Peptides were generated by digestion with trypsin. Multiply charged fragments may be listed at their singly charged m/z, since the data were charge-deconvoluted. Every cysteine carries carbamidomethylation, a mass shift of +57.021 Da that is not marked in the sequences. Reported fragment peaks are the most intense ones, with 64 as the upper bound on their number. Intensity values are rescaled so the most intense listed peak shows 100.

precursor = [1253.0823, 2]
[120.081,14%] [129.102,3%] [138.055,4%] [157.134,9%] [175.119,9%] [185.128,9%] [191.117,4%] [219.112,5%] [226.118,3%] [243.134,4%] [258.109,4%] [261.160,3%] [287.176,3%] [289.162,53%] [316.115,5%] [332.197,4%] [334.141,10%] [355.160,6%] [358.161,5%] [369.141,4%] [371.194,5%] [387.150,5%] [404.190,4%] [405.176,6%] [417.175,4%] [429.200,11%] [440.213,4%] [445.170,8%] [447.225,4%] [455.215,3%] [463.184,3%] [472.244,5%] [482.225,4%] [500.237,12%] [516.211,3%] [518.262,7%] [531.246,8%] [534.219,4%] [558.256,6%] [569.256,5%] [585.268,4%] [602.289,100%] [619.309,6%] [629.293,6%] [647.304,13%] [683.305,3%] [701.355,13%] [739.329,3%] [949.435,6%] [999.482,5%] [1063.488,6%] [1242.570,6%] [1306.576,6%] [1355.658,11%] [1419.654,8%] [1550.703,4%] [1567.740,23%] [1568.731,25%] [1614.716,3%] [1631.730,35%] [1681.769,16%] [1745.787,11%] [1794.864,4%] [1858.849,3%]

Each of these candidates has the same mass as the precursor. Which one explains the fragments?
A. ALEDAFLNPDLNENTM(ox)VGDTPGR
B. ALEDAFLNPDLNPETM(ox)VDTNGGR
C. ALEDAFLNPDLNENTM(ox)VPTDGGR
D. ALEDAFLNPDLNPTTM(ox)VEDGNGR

Best fit: C
Looking at matched b and y ions, we get 14 for A, 11 for B, 16 for C and 10 for D.

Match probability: 99%
Peak identities:
| m/z | ion |
|---|---|
| 602.289 | y6 |
| 289.162 | y3 |
| 1631.730 | y15 |
| 1568.731 | y15-64 M+1 |
| 1567.740 | y15-64 |
| 1681.769 | y16-64 |
| 120.081 | imm. F |
| 701.355 | y7 |
| 647.304 | b6 |
| 500.237 | b5 |
| 1355.658 | y13-64 |
| 1745.787 | y16 |
| 429.200 | b4 |
| 334.141 | int DAF |
| 185.128 | b2 |
| 175.119 | y1 |
| 157.134 | a2 |
| 1419.654 | y13 |
| 1242.570 | y12-64 |
| 1306.576 | y12 |
| 629.293 | b6-18 |
| 619.309 | a6 |
| 949.435 | y9 |
| 1063.488 | y10 |
| 219.112 | int AF |
| 316.115 | int EDA |
| 358.161 | int LED |
| 999.482 | y10-64 |
| 569.256 | int PDLNE |
| 332.197 | int AFL |
| 404.190 | y4 |
| 447.225 | int DAFL |
| 482.225 | b5-18 |
| 585.268 | y6-17 |
| 191.117 | int AF-28 |
| 1794.864 | y17-64 |
| 243.134 | int LE |
| 440.213 | int LNPD |
| 463.184 | int EDAF |
| 261.160 | int FL |
| 1614.716 | y15-17 |
| 1858.849 | y17 |
| 683.305 | int PDLNEN |